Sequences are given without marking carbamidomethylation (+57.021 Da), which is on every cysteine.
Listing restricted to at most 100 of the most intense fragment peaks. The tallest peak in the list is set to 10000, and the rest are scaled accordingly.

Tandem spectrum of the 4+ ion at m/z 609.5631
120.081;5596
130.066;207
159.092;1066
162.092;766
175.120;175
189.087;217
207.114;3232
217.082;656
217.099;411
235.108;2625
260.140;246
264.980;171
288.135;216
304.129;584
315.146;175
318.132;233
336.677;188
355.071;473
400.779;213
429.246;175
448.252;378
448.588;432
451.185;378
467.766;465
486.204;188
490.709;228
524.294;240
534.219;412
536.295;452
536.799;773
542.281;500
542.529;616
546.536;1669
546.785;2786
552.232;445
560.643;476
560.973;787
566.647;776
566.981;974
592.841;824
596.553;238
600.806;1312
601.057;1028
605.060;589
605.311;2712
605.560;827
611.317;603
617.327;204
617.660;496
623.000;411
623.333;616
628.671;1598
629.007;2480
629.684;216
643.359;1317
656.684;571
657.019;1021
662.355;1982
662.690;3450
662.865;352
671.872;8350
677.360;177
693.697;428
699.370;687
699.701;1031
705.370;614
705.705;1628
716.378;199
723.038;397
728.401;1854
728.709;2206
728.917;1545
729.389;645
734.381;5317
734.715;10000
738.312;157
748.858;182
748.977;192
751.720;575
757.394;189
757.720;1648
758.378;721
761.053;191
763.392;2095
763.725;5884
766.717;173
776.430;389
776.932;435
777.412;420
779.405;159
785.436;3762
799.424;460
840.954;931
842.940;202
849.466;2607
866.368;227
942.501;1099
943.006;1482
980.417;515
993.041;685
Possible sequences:
* FSSETWQNLGTLHRLAQAGYR [near certain, 99%]
Modified residues: none; Chemical formula: C108H163N33O32; Error: +3.7 ppm; Cleavages seen: 14 of 20; Protein: Putative protein-lysine deacylase ABHD14B (ABHD14B, Q96IU4); Protein positions: 43-63
Peak annotations: 120.08 -> imm F | 159.09 -> imm W | 175.12 -> y1 | 189.09 -> SE-CO internal | 207.11 -> a2 | 217.08 -> SE internal | 217.10 -> b2-H2O | 235.11 -> b2 | 260.14 -> TW-CO internal | 288.14 -> TW internal | 304.13 -> b3-H2O | 315.15 -> WQ internal | 318.13 -> SET internal | 429.25 -> y11^3 | 448.25 -> y12^3 | 448.59 -> y12^3+i | 451.19 -> b4 | 467.77 -> y8^2 | 534.22 -> b5-H2O | 536.30 -> y9^2 | 552.23 -> b5 | 566.65 -> y15^3 | 566.98 -> y15^3+i | 592.84 -> y10^2 | 605.06 -> p-H2O^4 | 605.31 -> p-NH3^4 | 605.56 -> p-NH3^4+i | 628.67 -> y16^3 | 629.01 -> y16^3+i | 643.36 -> y11^2 | 662.36 -> y17^3 | 662.69 -> y17^3+i | 662.87 -> y12-H2O^2 | 671.87 -> y12^2 | 705.37 -> y18^3 | 734.38 -> y19^3 | 734.72 -> y19^3+i | 738.31 -> b6 | 763.39 -> y20^3 | 776.43 -> y14-H2O^2 | 776.93 -> y14-H2O^2+i | 785.44 -> y14^2 | 840.95 -> y15-NH3^2 | 849.47 -> y15^2 | 866.37 -> b7 | 942.50 -> y16^2 | 943.01 -> y16^2+i | 980.42 -> b8

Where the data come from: The material is from Homo sapiens. Proteins were cut into peptides with trypsin. Precursors were fragmented using HCD.